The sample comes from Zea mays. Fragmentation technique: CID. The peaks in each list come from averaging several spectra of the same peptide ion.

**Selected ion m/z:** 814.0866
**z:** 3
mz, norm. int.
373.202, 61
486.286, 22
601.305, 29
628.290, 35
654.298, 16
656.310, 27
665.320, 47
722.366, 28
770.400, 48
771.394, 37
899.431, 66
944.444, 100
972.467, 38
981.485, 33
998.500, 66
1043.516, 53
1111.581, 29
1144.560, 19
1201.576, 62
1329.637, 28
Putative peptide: ANGVTDIVEVIQGTVEDVDLPEK
Probability: 99%
Other possibilities: none
PTMs: none | Formula: C105H174N26O40 | Theoretical neutral mass: 2439.2381 Da | Intensity explained: 88%
Interpreted peaks: 373.202 [y3], 486.286 [y4], 601.305 [y5], 654.298 [b7-NH3], 656.310 [y12-H2O^2], 665.320 [y12^2], 770.400 [b8], 771.394 [y14^2], 899.431 [b9], 944.444 [y8], 981.485 [b10-NH3], 998.500 [b10], 1043.516 [y9], 1111.581 [b11], 1144.560 [y10], 1201.576 [y11], 1329.637 [y12]